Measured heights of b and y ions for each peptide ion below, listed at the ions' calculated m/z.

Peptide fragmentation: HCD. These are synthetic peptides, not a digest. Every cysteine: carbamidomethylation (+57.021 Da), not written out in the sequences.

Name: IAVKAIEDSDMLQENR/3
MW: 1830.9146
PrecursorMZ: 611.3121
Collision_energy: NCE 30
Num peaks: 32
175.119 70 y1
185.128 178 b2
273.635 38 y4^2
284.197 26 b3
289.162 205 y2
330.177 75 y5^2
395.697 22 y6^2
412.292 39 b4
418.204 364 y3
420.745 36 b8^2
464.261 17 b9^2
483.329 82 b5
521.774 129 b10^2
546.263 999 y4
587.295 16 b11^2
596.413 94 b6
659.347 596 y5
725.456 57 b7
772.387 7 b14^2
774.870 29 y13^2
790.388 216 y6
824.404 37 y14^2
859.923 47 y15^2
905.415 93 y7
927.515 27 b9
992.447 39 y8
1042.542 478 b10
1107.474 33 y9
1173.582 148 b11
1236.516 18 y10
1286.666 17 b12
1420.637 15 y12

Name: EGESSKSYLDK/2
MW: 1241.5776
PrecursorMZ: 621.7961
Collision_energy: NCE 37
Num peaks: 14
147.113 999 y1
187.071 583 b2
262.140 629 y2
316.114 284 b3
375.224 197 y3
403.146 77 b4
464.243 148 y8^2
538.287 191 y4
557.275 119 y10^2
625.319 251 y5
705.305 121 b7
753.414 166 y6
840.446 279 y7
927.478 379 y8

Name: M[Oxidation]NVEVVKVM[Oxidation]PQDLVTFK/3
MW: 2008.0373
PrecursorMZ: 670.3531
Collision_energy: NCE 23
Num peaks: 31
147.113 33 y1
262.086 412 b2
294.181 36 y2
361.154 481 b3
395.229 47 y3
458.252 14 b8^2
474.263 116 y8^2
490.197 69 b4
494.297 10 y4
531.770 52 b9^2
547.781 29 y9^2
589.265 39 b5
597.315 17 y10^2
607.381 50 y5
661.363 177 y11^2
688.333 45 b6
701.839 16 b12^2
710.897 310 y12^2
722.408 30 y6
758.381 21 b13^2
760.431 358 y13^2
816.428 98 b7
824.953 999 y14^2
874.487 434 y15^2
915.497 19 b8
931.508 104 y16^2
947.520 236 y8
1062.532 22 b9
1094.555 40 y9
1193.623 31 y10
1321.718 10 y11

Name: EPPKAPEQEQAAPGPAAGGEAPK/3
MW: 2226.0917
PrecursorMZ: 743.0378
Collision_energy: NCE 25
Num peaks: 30
147.113 10 y1
227.103 19 b2
244.166 43 y2
315.203 14 y3
399.211 112 y9^2
427.722 19 y10^2
439.224 55 b8^2
476.248 930 y11^2
503.746 136 b9^2
511.767 144 y12^2
558.288 65 y6
567.775 30 b10^2
603.293 121 b11^2
620.340 7 b6
629.325 50 y7
638.812 191 b12^2
700.362 24 y8
715.849 10 b14^2
749.383 12 b7
797.415 104 y9
854.437 96 y10
877.441 27 b8
951.489 999 y11
952.479 383 y20^2
1006.484 40 b9
1022.527 107 y12
1093.564 15 y13
1134.543 11 b10
1205.580 31 b11
1276.617 145 b12

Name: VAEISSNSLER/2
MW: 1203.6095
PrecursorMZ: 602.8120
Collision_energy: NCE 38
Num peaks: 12
171.113 906 b2
175.119 539 y1
300.155 478 b3
304.162 59 y2
417.246 47 y3
504.278 110 y4
618.321 139 y5
705.353 295 y6
792.385 999 y7
905.469 427 y8
1034.511 252 y9
1105.548 133 y10

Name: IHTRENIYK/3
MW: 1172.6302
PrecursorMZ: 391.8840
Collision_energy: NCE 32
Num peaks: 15
147.113 767 y1
251.150 438 b2
310.176 568 y2
376.196 999 b6^2
423.260 27 y3
432.738 74 b7^2
462.251 725 y7^2
514.270 26 b8^2
530.780 746 y8^2
537.303 32 y4
666.346 28 y5
751.385 901 b6
822.447 26 y6
864.469 91 b7
923.495 135 y7

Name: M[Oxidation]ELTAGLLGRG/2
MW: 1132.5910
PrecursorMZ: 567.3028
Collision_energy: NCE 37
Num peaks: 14
232.140 17 y2
277.085 402 b2
289.162 114 y3
390.169 284 b3
402.246 151 y4
491.217 28 b4
515.330 75 y5
572.352 498 y6
619.276 5 b6
643.389 579 y7
732.360 3 b7
744.436 999 y8
857.520 465 y9
986.563 89 y10

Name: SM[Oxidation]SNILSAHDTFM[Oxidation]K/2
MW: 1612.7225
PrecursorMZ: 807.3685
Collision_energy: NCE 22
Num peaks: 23
147.113 58 y1
235.075 250 b2
294.148 75 y2
436.150 242 b4
441.217 55 y3
542.264 299 y4
549.234 505 b5
646.819 168 y11^2
657.291 183 y5
662.318 248 b6
690.335 567 y12^2
734.316 162 b13^2
794.350 438 y6
865.387 224 y7
952.419 961 y8
957.446 173 b9
1065.503 999 y9
1072.473 197 b10
1178.587 167 y10
1292.630 60 y11
1320.589 69 b12
1379.662 227 y12
1467.624 63 b13

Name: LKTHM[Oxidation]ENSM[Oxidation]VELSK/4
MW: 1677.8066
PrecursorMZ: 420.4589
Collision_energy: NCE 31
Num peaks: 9
147.113 857 y1
234.145 743 y2
242.186 124 b2
347.229 492 y3
435.711 423 b7^2
476.271 775 y4
479.227 999 b8^2
552.744 308 b9^2
575.340 332 y5